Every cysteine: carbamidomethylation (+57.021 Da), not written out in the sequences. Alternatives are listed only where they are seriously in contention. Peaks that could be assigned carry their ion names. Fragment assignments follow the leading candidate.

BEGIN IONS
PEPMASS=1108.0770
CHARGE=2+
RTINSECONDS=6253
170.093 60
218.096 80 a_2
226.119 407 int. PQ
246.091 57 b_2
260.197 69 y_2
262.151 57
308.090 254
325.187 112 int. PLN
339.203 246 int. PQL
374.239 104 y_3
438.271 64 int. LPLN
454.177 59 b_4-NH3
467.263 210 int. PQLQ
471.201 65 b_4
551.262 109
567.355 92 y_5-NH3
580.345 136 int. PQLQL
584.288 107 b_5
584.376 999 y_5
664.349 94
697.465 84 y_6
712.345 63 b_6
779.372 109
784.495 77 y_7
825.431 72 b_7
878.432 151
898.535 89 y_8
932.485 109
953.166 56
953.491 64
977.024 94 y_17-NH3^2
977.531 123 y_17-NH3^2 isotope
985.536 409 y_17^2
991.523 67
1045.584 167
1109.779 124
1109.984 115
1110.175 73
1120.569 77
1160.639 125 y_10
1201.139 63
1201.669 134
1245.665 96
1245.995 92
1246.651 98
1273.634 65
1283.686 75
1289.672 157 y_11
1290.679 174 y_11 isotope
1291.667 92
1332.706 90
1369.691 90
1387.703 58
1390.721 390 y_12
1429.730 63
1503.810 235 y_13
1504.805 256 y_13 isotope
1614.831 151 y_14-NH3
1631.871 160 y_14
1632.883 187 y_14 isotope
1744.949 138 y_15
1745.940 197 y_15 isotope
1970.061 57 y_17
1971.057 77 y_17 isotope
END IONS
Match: NMPQLQLTEDFNSLPLNLK
Confidence: very high, 99%
Molecular formula: C98H159N25O31S; Matched intensity: 69%; Backbone bonds with an ion: 13 of 18; Protein match: Secreted protein, putative (IscW_ISCW002824, B7P904); Measured neutral mass: 2214.139 Da

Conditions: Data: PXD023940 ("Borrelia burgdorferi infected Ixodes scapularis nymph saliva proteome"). The study identifies saliva proteins secreted by Ixodes scapularis nymph ticks, uninfected or infected with Borrelia burgdorferi, to find candidates linked to Lyme disease transmission. Saliva was collected non-invasively from unfed nymphs, from nymphs fed on rabbits every 12 h through 72 h, and from replete-fed nymphs. Each time point was analysed by LC-MS/MS in triplicate. Experimental condition: organism: Ixodes scapularis; material: saliva. Peptides were generated by digestion with trypsin. The instrument in this experiment was Q Exactive.